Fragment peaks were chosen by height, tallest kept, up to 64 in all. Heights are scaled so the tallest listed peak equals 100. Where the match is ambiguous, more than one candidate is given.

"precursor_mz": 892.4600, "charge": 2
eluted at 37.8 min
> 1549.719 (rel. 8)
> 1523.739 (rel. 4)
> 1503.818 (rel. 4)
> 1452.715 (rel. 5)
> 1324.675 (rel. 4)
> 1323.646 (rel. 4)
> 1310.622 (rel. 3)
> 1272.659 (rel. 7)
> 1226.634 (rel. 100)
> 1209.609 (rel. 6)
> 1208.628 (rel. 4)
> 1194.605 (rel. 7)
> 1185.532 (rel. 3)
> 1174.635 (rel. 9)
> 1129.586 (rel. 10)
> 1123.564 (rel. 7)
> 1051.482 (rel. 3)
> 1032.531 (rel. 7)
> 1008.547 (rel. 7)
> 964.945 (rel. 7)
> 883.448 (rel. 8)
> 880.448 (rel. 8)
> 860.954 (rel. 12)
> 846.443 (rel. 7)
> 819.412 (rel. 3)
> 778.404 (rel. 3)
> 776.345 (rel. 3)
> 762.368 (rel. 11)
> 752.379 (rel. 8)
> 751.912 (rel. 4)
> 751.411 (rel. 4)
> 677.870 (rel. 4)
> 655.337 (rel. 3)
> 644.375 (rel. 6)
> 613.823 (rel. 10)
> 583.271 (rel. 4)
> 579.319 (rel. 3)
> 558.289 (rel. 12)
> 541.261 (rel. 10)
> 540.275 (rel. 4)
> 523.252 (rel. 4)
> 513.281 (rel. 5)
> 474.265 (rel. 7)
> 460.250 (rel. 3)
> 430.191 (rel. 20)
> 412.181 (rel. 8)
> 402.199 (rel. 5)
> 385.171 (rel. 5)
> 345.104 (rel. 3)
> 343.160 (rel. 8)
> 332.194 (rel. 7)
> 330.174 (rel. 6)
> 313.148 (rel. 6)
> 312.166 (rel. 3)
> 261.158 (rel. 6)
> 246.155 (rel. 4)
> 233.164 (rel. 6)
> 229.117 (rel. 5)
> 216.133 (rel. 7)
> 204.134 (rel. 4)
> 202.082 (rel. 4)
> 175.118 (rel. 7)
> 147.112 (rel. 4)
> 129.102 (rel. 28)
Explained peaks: 147.11 y(1), 204.13 y(2), 332.19 y(3), 460.25 y(4), 644.38 y(6), 846.44 y(8), 1032.53 y(10), 1129.59 y(11), 1226.63 y(12), 613.82 y(12)^2, 677.87 y(13)^2, 778.40 y(15)^2, 229.12 b(2), 343.16 b(3), 430.19 b(4), 558.29 b(5), 655.34 b(6), 752.38 b(7), 1324.68 b(13), 1452.72 b(14), 819.41 b(16)^2, 129.10 y(1)-18, 1208.63 y(12)-18, 1209.61 y(12)-17, 412.18 b(4)-18, 540.28 b(5)-18, 541.26 b(5)-17, 402.20 a(4), 883.45 precursor-18^2, 202.08 internal NS, 216.13 internal SK, 312.17 internal NSK-18, 330.17 internal NSK, 583.27 internal PPSVSD
Best hit: LDNSKPPSVSDALQQGK - very strong
PTMs: none | Elemental formula: C75H126N22O28 | Theoretical neutral mass: 1782.9112 Da | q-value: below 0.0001 | Organism: Nasonia vitripennis
Further peaks fit a co-eluting peptide: FLAEEADKKYDEVAR, charge 2, m/z 892.45; its peaks: 175.12 y(1), 246.16 y(2), 261.16 b(2), 474.27 y(4), 776.35 b(7), 880.45 y(7), 1008.55 y(8), 1194.61 y(10), 1310.62 b(11), 1323.65 y(11), 1523.74 y(13)

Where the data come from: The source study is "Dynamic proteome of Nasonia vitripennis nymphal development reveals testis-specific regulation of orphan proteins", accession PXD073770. The sample material stems from Nasonia vitripennis. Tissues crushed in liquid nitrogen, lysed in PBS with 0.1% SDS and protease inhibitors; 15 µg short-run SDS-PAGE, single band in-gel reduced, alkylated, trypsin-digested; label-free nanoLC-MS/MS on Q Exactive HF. The digestion used trypsin. MS instrument: Q Exactive HF.